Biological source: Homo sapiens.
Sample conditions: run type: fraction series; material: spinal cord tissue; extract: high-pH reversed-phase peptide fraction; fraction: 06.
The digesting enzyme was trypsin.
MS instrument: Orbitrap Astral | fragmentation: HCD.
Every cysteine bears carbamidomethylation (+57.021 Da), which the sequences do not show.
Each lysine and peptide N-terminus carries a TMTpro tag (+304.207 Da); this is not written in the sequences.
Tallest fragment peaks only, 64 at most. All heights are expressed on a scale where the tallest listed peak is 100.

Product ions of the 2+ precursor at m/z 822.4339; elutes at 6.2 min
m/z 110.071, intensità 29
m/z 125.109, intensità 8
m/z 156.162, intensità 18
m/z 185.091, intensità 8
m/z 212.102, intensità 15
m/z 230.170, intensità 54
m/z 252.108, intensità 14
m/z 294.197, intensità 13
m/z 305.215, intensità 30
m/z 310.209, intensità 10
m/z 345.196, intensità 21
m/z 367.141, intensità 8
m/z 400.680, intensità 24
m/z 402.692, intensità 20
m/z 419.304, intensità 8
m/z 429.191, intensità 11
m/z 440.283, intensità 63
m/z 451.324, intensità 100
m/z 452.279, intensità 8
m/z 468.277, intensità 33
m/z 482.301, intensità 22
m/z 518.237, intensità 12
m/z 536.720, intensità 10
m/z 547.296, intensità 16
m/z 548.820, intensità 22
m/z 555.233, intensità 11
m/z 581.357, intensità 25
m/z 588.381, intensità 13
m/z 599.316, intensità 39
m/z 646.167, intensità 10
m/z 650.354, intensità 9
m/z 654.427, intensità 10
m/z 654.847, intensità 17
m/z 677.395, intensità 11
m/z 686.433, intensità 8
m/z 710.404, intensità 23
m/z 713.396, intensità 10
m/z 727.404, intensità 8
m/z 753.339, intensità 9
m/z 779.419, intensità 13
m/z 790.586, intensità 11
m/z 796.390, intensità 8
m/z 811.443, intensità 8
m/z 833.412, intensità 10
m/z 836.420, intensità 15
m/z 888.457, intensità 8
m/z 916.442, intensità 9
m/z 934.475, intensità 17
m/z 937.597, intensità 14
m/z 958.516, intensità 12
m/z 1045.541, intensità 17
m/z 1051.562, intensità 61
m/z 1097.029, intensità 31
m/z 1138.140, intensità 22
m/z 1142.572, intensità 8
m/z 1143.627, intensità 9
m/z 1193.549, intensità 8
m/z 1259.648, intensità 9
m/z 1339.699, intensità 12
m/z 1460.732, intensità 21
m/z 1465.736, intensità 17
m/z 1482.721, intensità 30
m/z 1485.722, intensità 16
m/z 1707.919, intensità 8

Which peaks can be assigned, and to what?
451.32 [y1 +K], 710.40 [y4 +SGD], 811.44 [y5 +T], 958.52 [y6 +F], 1045.54 [y7 +S], 468.28 [b1 +Y], 599.32 [b2 +M], 833.41 [b4 +SF], 934.48 [b5 +T], 1193.55 [b8 +SGD], 916.44 [b5-18], 440.28 [a1], 305.22 [intact tag]

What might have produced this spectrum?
{"YMSFTSGDK": "secure, 99%"}

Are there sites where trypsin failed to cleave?
Missed cleavages: none.

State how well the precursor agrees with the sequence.
m/z (calc) = 822.4334; error = +0.6 ppm.

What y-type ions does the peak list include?
y1, y4, y5, y6 and y7.